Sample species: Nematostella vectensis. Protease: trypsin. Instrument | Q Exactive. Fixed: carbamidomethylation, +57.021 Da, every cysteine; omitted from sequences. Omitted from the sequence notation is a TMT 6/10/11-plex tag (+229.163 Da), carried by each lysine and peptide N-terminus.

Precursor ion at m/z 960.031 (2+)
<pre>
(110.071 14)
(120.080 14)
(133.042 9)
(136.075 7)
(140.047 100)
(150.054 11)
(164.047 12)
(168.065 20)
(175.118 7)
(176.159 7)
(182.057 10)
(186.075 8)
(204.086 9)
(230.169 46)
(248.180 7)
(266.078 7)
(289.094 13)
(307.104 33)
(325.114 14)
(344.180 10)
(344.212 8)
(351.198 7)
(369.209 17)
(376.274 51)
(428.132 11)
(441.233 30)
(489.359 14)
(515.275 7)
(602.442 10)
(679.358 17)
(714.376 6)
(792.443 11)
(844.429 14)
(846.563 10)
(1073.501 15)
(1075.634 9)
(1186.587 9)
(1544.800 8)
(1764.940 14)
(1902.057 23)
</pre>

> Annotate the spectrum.
376.274 (y1), 489.359 (y2), 602.442 (y3), 846.563 (y5), 1075.634 (y7), 344.212 (b1), 515.275 (b3), 844.429 (b6), 1073.501 (b8), 1186.587 (b9), 230.169 (cleaved tag)

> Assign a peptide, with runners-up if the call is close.
NGNTLDNDIMLIK (confidence 0.90)